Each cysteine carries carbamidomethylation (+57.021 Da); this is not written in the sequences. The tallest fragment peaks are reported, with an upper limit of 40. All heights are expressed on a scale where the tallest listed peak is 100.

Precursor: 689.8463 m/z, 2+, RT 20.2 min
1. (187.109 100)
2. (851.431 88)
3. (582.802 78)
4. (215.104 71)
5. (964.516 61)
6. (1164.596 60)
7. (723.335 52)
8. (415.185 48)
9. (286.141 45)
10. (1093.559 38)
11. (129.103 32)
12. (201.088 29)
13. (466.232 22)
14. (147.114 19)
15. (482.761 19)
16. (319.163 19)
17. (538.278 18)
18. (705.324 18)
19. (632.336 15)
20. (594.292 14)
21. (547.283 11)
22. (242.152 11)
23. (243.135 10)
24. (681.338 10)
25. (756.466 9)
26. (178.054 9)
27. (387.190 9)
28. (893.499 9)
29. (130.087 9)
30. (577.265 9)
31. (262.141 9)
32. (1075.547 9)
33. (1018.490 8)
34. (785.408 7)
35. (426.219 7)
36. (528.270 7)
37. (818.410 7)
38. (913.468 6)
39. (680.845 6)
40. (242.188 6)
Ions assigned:
* 147.11 = y1+
* 262.14 = y2+
* 319.16 = y3+
* 466.23 = y4+
* 594.29 = y5+
* 723.34 = y6+
* 851.43 = y7+
* 426.22 = y7++
* 964.52 = y8+
* 482.76 = y8++
* 1093.56 = y9+
* 547.28 = y9++
* 1164.60 = y10+
* 582.80 = y10++
* 632.34 = y11++
* 215.10 = b2+
* 286.14 = b3+
* 415.19 = b4+
* 528.27 = b5+
* 785.41 = b7+
* 913.47 = b8+
* 129.10 = y1-H2O+
* 130.09 = y1-NH3+
* 577.27 = y5-NH3+
* 705.32 = y6-H2O+
* 1075.55 = y9-H2O+
* 538.28 = y9-H2O++
* 187.11 = a2+
* 387.19 = a4+
* 680.85 = p-H2O++
* 681.34 = p-NH3++
* 201.09 = internal-AE
* 242.19 = internal-IK
* 243.14 = internal-EI
Candidate sequences:
- DVAEIKEQFGDK [confident]
Modified residues: none
Precursor mass error: +0.3 ppm
Bond coverage: 11 of 11
Neutral mass: 1377.678 Da

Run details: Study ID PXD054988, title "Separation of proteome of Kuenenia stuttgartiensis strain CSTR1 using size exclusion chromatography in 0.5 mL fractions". Sample: Candidatus Kuenenia stuttgartensis. The enzyme used for digestion was trypsin. MS2 spectra: HCD, acquired on Orbitrap Fusion.